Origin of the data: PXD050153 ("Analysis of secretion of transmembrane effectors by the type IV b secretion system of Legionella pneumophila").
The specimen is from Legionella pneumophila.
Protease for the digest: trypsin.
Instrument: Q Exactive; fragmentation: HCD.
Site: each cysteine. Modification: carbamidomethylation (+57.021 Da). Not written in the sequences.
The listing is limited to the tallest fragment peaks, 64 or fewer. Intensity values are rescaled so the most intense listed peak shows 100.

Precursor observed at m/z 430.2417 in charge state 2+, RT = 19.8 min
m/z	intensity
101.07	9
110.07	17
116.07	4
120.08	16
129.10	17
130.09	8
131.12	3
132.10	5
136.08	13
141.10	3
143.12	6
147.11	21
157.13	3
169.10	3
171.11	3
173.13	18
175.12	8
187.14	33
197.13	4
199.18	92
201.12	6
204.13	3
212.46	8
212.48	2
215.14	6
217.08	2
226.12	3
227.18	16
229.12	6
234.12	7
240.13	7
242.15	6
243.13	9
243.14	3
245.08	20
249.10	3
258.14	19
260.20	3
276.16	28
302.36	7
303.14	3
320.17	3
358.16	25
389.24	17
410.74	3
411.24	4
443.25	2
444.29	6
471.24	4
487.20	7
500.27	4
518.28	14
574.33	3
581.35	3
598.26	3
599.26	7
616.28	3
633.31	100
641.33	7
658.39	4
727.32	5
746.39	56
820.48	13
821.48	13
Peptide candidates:
1. LLDEIEK (secure, 99%)
Theoretical neutral mass: 858.4698 Da
Matched intensity: 64%
Backbone bonds with an ion: 6 of 6
Source protein: ATP-dependent Clp protease ATP-binding subunit ClpA (clpA, A0AAN5Q503)
Position in protein: 567-573
Species: Legionella pneumophila
Specificity: one end was not made by the enzyme
Order taken from the database: none
Assignments: y1 (147.11); y2 (276.16); y3 (389.24); y4 (518.28); y5 (633.31); y6 (746.39); b2 (227.18); b4 (471.24); y1-H2O (129.10); y1-NH3 (130.09); y2-H2O (258.14); y4-H2O (500.27); y5-NH3 (616.28); a2 (199.18); a4 (443.25); internal LD-CO (201.12); internal EI-CO (215.14); internal DE-CO (217.08); internal LD (229.12); internal EI (243.13); internal DE (245.08); internal LDE (358.16); internal DEIE (487.20)